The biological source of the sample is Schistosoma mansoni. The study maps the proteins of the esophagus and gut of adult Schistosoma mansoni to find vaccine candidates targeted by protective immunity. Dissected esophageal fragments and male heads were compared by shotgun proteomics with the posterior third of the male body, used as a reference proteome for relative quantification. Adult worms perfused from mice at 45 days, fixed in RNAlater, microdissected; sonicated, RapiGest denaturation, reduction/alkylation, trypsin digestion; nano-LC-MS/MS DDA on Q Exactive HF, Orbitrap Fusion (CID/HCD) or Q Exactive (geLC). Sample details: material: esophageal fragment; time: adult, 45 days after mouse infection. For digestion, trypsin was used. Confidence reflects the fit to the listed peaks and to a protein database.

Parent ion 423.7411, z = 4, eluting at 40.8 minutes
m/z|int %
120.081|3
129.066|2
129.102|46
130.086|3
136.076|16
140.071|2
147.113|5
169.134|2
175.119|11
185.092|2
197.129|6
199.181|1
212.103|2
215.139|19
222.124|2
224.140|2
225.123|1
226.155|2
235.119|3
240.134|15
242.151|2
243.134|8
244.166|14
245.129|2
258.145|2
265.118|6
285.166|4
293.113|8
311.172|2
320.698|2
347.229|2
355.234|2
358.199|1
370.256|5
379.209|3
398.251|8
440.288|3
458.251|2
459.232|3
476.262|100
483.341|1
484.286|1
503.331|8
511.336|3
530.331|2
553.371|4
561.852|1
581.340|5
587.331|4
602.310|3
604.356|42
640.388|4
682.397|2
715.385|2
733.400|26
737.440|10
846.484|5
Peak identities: 175.119 [y1] | 503.331 [y4] | 640.388 [y5] | 320.698 [y5++] | 737.440 [y6] | 242.151 [b2] | 355.234 [b3] | 224.140 [b2-H2O] | 225.123 [b2-NH3]
Peptide: QLLQEIETPHSLKR
Confidence in the match: good
Modified residues: none
Error: -0.8 ppm
Share of listed intensity explained: 9%
Cleavages seen: 6 of 13
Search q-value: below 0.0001
Precursor neutral mass: 1690.935 Da